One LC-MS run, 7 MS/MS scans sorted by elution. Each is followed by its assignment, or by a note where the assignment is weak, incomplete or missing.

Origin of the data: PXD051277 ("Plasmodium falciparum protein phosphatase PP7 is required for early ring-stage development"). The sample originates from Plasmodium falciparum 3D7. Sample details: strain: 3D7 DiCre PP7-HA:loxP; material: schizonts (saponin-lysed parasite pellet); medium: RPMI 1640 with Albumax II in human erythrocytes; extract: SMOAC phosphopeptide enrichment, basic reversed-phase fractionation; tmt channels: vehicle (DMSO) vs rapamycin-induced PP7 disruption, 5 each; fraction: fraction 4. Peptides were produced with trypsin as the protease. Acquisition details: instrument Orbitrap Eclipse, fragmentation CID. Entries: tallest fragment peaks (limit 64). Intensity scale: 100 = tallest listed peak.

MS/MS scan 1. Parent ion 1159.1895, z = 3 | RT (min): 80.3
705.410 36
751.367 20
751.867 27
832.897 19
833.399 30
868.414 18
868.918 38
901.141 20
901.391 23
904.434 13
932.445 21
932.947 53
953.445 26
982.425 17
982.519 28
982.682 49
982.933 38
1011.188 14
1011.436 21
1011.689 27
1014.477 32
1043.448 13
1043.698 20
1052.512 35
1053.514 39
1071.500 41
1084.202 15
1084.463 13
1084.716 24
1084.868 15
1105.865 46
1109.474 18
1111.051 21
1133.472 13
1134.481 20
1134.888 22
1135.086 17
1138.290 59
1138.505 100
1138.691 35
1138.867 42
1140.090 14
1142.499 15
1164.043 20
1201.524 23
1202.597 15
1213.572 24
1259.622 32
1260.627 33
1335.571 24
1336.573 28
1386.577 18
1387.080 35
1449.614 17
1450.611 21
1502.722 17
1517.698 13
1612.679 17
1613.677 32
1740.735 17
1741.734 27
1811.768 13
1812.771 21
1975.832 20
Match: (ac)-ADTNGRNS(ph)IVGQNYGAAYNQGGYNYSQNK(tmt) (65%); (ac)-ADT(ph)NGRNSIVGQNYGAAYNQGGYNYSQNK(tmt) (20%)
Observed mass: 3474.547 Da
Assigned peaks (best match):
705.410 36 y4
751.367 20 y11 2+
751.867 27 y11 2+ M+1
832.897 19 y12 2+
833.399 30 y12 2+ M+1
868.414 18 y13 2+
868.918 38 ?
901.141 20 ?
901.391 23 ?
904.434 13 ?
932.445 21 y15 2+
932.947 53 ?
953.445 26 b9-H3PO4
982.425 17 ?
982.519 28 y6
982.682 49 ?
982.933 38 ?
1011.188 14 ?
1011.436 21 ?
1011.689 27 ?
1014.477 32 ?
1043.448 13 ?
1043.698 20 ?
1052.512 35 b10-H3PO4
1053.514 39 b10-H3PO4 M+1
1071.500 41 ?
1084.202 15 ?
1084.463 13 ?
1084.716 24 ?
1084.868 15 ?
1105.865 46 ?
1109.474 18 ?
1111.051 21 ?
1133.472 13 b10-NH3
1134.481 20 ?
1134.888 22 ?
1135.086 17 ?
1138.290 59 ?
1138.505 100 ?
1138.691 35 ?
1138.867 42 ?
1140.090 14 ?
1142.499 15 ?
1164.043 20 ?
1201.524 23 ?
1202.597 15 y8
1213.572 24 ?
1259.622 32 y9
1260.627 33 y9 M+1
1335.571 24 b12
1336.573 28 b12 M+1
1386.577 18 ?
1387.080 35 ?
1449.614 17 b13
1450.611 21 b13 M+1
1502.722 17 ?
1517.698 13 ?
1612.679 17 b14
1613.677 32 b14 M+1
1740.735 17 b16
1741.734 27 b16 M+1
1811.768 13 b17
1812.771 21 b17 M+1
1975.832 20 ?

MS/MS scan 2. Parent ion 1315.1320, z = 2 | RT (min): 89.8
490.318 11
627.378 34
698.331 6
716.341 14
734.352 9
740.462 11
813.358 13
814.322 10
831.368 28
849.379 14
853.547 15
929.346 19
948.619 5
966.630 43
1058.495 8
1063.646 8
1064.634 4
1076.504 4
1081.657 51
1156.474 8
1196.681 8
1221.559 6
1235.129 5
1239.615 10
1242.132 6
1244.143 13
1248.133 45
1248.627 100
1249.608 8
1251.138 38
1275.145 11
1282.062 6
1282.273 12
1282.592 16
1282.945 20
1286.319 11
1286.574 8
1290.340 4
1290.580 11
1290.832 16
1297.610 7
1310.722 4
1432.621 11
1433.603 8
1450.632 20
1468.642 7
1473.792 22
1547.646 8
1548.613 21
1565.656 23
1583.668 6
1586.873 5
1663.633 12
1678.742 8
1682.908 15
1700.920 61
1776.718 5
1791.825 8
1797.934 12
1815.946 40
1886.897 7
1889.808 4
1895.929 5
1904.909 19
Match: (tmt)-NSS(ph)TDDNIYNDDILIHNK(tmt) (50%); (tmt)-NS(ph)STDDNIYNDDILIHNK(tmt) (40%); (tmt)-NSST(ph)DDNIYNDDILIHNK(tmt) (5%)
Observed mass: 2628.249 Da
Assigned peaks (best match):
490.318 11 y2
627.378 34 y3
698.331 6 ?
716.341 14 b5-H3PO4
734.352 9 ?
740.462 11 y4
813.358 13 ?
814.322 10 b5
831.368 28 b6-H3PO4
849.379 14 ?
853.547 15 y5
929.346 19 b6
948.619 5 ?
966.630 43 y6
1058.495 8 b8-H3PO4
1063.646 8 y7-H2O
1064.634 4 y7-NH3
1076.504 4 ?
1081.657 51 y7
1156.474 8 b8
1196.681 8 y8
1221.559 6 b9-H3PO4
1235.129 5 ?
1239.615 10 ?
1242.132 6 ?
1244.143 13 ?
1248.133 45 ?
1248.627 100 ?
1249.608 8 ?
1251.138 38 ?
1275.145 11 ?
1282.062 6 ?
1282.273 12 ?
1282.592 16 ?
1282.945 20 ?
1286.319 11 ?
1286.574 8 ?
1290.340 4 ?
1290.580 11 ?
1290.832 16 ?
1297.610 7 ?
1310.722 4 y9
1432.621 11 ?
1433.603 8 ?
1450.632 20 b11-H3PO4
1468.642 7 ?
1473.792 22 y10
1547.646 8 ?
1548.613 21 b11
1565.656 23 b12-H3PO4
1583.668 6 ?
1586.873 5 y11
1663.633 12 b12
1678.742 8 b13-H3PO4
1682.908 15 y12-H2O
1700.920 61 y12
1776.718 5 b13
1791.825 8 b14-H3PO4
1797.934 12 y13-H2O
1815.946 40 y13
1886.897 7 ?
1889.808 4 b14
1895.929 5 ?
1904.909 19 b15-H3PO4

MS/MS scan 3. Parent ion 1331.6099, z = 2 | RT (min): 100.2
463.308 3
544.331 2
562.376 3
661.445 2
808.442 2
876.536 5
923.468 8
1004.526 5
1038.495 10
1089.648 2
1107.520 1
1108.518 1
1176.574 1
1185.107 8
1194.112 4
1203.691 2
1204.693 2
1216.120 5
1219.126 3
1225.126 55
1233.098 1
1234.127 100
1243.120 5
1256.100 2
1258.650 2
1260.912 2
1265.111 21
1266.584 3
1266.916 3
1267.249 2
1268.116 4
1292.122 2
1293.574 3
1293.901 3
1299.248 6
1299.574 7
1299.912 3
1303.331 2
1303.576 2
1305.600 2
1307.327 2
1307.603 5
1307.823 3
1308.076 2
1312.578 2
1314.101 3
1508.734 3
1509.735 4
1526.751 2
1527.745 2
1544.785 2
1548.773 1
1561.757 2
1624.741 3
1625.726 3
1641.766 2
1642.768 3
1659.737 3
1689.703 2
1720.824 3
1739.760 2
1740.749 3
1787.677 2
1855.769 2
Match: (tmt)-SNITYDDS(ph)SS(ph)NNVSQVVSK(tmt) (35%); (tmt)-SNITYDDS(ph)S(ph)SNNVSQVVSK(tmt) (35%); (tmt)-SNITYDDSS(ph)S(ph)NNVSQVVSK(tmt) (20%)
Observed mass: 2661.205 Da
Assigned peaks (best match):
463.308 3 y2
544.331 2 b3
562.376 3 y3
661.445 2 y4
808.442 2 b5
876.536 5 y6
923.468 8 b6
1004.526 5 ?
1038.495 10 b7
1089.648 2 y8
1107.520 1 b8-H3PO4
1108.518 1 b8-H3PO4 M+1
1176.574 1 ?
1185.107 8 ?
1194.112 4 ?
1203.691 2 y9
1204.693 2 y9 M+1
1216.120 5 ?
1219.126 3 ?
1225.126 55 ?
1233.098 1 ?
1234.127 100 ?
1243.120 5 ?
1256.100 2 ?
1258.650 2 ?
1260.912 2 ?
1265.111 21 ?
1266.584 3 ?
1266.916 3 ?
1267.249 2 ?
1268.116 4 ?
1292.122 2 ?
1293.574 3 ?
1293.901 3 ?
1299.248 6 ?
1299.574 7 ?
1299.912 3 ?
1303.331 2 ?
1303.576 2 ?
1305.600 2 ?
1307.327 2 ?
1307.603 5 ?
1307.823 3 ?
1308.076 2 ?
1312.578 2 ?
1314.101 3 ?
1508.734 3 ?
1509.735 4 ?
1526.751 2 y12-H3PO4
1527.745 2 y12-H3PO4 M+1
1544.785 2 ?
1548.773 1 ?
1561.757 2 ?
1624.741 3 ?
1625.726 3 ?
1641.766 2 y13-H3PO4
1642.768 3 y13-H3PO4 M+1
1659.737 3 ?
1689.703 2 ?
1720.824 3 ?
1739.760 2 y13
1740.749 3 ?
1787.677 2 ?
1855.769 2 ?

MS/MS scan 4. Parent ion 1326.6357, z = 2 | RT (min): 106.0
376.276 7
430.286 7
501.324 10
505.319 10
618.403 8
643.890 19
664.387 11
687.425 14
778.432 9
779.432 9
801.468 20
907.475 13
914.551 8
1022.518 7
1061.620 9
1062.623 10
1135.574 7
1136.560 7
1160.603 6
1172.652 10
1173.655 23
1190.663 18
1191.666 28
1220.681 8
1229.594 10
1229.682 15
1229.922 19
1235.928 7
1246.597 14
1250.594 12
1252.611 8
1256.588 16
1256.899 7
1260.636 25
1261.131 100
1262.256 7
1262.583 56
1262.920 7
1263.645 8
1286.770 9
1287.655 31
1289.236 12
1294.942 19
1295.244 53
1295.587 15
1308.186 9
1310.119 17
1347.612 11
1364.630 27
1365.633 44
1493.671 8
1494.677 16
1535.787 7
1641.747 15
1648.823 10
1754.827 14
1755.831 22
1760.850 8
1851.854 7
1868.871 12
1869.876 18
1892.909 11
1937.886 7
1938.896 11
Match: (tmt)-SIAYNENNNDEFLNS(ph)IEK(tmt) (99%)
Mods: a TMT 6/10/11-plex tag on the N-terminus, phosphorylation on S15 and a TMT 6/10/11-plex tag on K18
Calculated mass: 2651.2522 Da
Cleavages seen: 10 of 17
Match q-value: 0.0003
Observed mass: 2651.257 Da
Assigned peaks:
376.276 7 y1
430.286 7 b2
501.324 10 b3
505.319 10 y2
618.403 8 y3
643.890 19 ?
664.387 11 b4
687.425 14 y4-H3PO4
778.432 9 b5
779.432 9 ?
801.468 20 y5-H3PO4
907.475 13 b6
914.551 8 y6-H3PO4
1022.518 7 ?
1061.620 9 y7-H3PO4
1062.623 10 y7-H3PO4 M+1
1135.574 7 ?
1136.560 7 ?
1160.603 6 ?
1172.652 10 ?
1173.655 23 ?
1190.663 18 y8-H3PO4
1191.666 28 ?
1220.681 8 ?
1229.594 10 ?
1229.682 15 ?
1229.922 19 ?
1235.928 7 ?
1246.597 14 ?
1250.594 12 ?
1252.611 8 ?
1256.588 16 ?
1256.899 7 ?
1260.636 25 ?
1261.131 100 ?
1262.256 7 ?
1262.583 56 ?
1262.920 7 ?
1263.645 8 ?
1286.770 9 ?
1287.655 31 ?
1289.236 12 ?
1294.942 19 ?
1295.244 53 ?
1295.587 15 ?
1308.186 9 ?
1310.119 17 ?
1347.612 11 b10-NH3
1364.630 27 b10
1365.633 44 b10 M+1
1493.671 8 b11
1494.677 16 ?
1535.787 7 ?
1641.747 15 ?
1648.823 10 ?
1754.827 14 ?
1755.831 22 ?
1760.850 8 ?
1851.854 7 ?
1868.871 12 ?
1869.876 18 ?
1892.909 11 ?
1937.886 7 ?
1938.896 11 ?

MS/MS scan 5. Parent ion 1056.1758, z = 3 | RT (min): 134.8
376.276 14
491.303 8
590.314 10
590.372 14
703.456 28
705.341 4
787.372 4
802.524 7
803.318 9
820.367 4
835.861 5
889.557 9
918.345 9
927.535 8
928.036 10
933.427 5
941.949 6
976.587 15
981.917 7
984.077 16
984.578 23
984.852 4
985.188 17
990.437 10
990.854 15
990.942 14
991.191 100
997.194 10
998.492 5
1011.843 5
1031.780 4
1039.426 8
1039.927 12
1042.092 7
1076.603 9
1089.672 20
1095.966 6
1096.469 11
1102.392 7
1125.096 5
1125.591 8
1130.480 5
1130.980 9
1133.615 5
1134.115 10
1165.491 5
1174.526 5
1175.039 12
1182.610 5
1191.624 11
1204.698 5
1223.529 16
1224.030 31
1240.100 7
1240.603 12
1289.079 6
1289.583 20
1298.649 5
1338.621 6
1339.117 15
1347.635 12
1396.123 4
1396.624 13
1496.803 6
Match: (tmt)-YNT(ph)DDS(ph)DIK(tmt)YEDISSVIVDK(tmt) (99%)
Mods: a TMT 6/10/11-plex tag on the N-terminus, phosphorylation on T3, phosphorylation on S6, a TMT 6/10/11-plex tag on K9 and a TMT 6/10/11-plex tag on K20
Calculated mass: 3165.5016 Da
Cleavages seen: 14 of 19
Observed mass: 3165.506 Da
Assigned peaks:
376.276 14 y1
491.303 8 y2
590.314 10 b3-H3PO4
590.372 14 y3
703.456 28 y4
705.341 4 b4-H3PO4
787.372 4 ?
802.524 7 y5
803.318 9 b4
820.367 4 b5-H3PO4
835.861 5 b9 2+
889.557 9 y6
918.345 9 b5
927.535 8 y12 2+
928.036 10 y12 2+ M+1
933.427 5 ?
941.949 6 ?
976.587 15 y7
981.917 7 b11 2+
984.077 16 y13 2+
984.578 23 y13 2+ M+1
984.852 4 ?
985.188 17 ?
990.437 10 b12-H3PO4 2+
990.854 15 ?
990.942 14 b12-H3PO4 2+ M+1
991.191 100 ?
997.194 10 ?
998.492 5 ?
1011.843 5 ?
1031.780 4 ?
1039.426 8 b12 2+
1039.927 12 b12 2+ M+1
1042.092 7 ?
1076.603 9 ?
1089.672 20 y8
1095.966 6 b13 2+
1096.469 11 b13 2+ M+1
1102.392 7 b7-H3PO4
1125.096 5 y15 2+
1125.591 8 y15 2+ M+1
1130.480 5 b14-H2O 2+
1130.980 9 b14-NH3 2+
1133.615 5 y16-H3PO4 2+
1134.115 10 y16-H3PO4 2+ M+1
1165.491 5 ?
1174.526 5 ?
1175.039 12 ?
1182.610 5 y16 2+
1191.624 11 ?
1204.698 5 y9
1223.529 16 b16-H2O 2+
1224.030 31 b16-NH3 2+
1240.100 7 ?
1240.603 12 ?
1289.079 6 b17 2+
1289.583 20 ?
1298.649 5 ?
1338.621 6 b18 2+
1339.117 15 b18 2+ M+1
1347.635 12 ?
1396.123 4 b19 2+
1396.624 13 b19 2+ M+1
1496.803 6 y11

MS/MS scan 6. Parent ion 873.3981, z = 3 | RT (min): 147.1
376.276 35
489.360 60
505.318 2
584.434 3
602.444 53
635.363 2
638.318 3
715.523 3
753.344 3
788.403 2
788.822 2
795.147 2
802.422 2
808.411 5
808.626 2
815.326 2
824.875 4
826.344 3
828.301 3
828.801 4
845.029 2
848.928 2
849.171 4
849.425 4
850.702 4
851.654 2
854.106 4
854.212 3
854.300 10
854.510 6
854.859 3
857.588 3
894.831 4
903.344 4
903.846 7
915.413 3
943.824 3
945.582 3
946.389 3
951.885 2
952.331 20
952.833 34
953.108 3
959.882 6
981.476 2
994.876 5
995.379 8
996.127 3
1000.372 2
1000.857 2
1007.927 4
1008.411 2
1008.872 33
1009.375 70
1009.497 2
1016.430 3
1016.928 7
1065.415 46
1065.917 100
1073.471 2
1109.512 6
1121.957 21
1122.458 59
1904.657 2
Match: (tmt)-NYMDNLES(ph)S(ph)TEDDIIIK(tmt) (50%); (tmt)-NYMDNLES(ph)ST(ph)EDDIIIK(tmt) (25%); (tmt)-NYMDNLESS(ph)T(ph)EDDIIIK(tmt) (20%)
Observed mass: 2617.172 Da
Assigned peaks (best match):
376.276 35 y1
489.360 60 y2
505.318 2 ?
584.434 3 y3-H2O
602.444 53 y3
635.363 2 ?
638.318 3 b3
715.523 3 y4
753.344 3 b4
788.403 2 ?
788.822 2 ?
795.147 2 ?
802.422 2 ?
808.411 5 ?
808.626 2 ?
815.326 2 ?
824.875 4 ?
826.344 3 ?
828.301 3 ?
828.801 4 ?
845.029 2 ?
848.928 2 ?
849.171 4 ?
849.425 4 ?
850.702 4 ?
851.654 2 ?
854.106 4 ?
854.212 3 ?
854.300 10 ?
854.510 6 ?
854.859 3 ?
857.588 3 ?
894.831 4 ?
903.344 4 ?
903.846 7 ?
915.413 3 ?
943.824 3 ?
945.582 3 y6
946.389 3 ?
951.885 2 ?
952.331 20 ?
952.833 34 ?
953.108 3 ?
959.882 6 ?
981.476 2 ?
994.876 5 ?
995.379 8 ?
996.127 3 ?
1000.372 2 ?
1000.857 2 ?
1007.927 4 ?
1008.411 2 ?
1008.872 33 ?
1009.375 70 ?
1009.497 2 ?
1016.430 3 ?
1016.928 7 ?
1065.415 46 ?
1065.917 100 ?
1073.471 2 ?
1109.512 6 b7
1121.957 21 ?
1122.458 59 ?
1904.657 2 ?

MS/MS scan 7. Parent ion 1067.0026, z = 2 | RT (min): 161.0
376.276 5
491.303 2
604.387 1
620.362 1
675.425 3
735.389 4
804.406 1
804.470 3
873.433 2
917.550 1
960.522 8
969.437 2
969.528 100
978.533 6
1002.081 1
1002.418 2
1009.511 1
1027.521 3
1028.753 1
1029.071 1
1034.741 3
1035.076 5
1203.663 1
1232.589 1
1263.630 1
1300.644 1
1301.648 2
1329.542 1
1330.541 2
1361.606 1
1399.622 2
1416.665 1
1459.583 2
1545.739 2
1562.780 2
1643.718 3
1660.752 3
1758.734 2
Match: (tmt)-YNLDS(ph)S(ph)FIEAIDK(tmt) (90%)
Mods: a TMT 6/10/11-plex tag on the N-terminus, phosphorylation on S5, phosphorylation on S6 and a TMT 6/10/11-plex tag on K13
Calculated mass: 2131.9886 Da
Cleavages seen: 8 of 12
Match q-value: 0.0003
Observed mass: 2131.991 Da
Assigned peaks:
376.276 5 y1
491.303 2 y2
604.387 1 y3
620.362 1 b3
675.425 3 y4
735.389 4 b4
804.406 1 b5-H3PO4
804.470 3 y5
873.433 2 ?
917.550 1 y6
960.522 8 ?
969.437 2 ?
969.528 100 ?
978.533 6 ?
1002.081 1 ?
1002.418 2 ?
1009.511 1 ?
1027.521 3 ?
1028.753 1 ?
1029.071 1 ?
1034.741 3 ?
1035.076 5 ?
1203.663 1 ?
1232.589 1 ?
1263.630 1 ?
1300.644 1 y9-H3PO4
1301.648 2 y9-H3PO4 M+1
1329.542 1 b8
1330.541 2 ?
1361.606 1 ?
1399.622 2 ?
1416.665 1 ?
1459.583 2 ?
1545.739 2 ?
1562.780 2 ?
1643.718 3 ?
1660.752 3 ?
1758.734 2 ?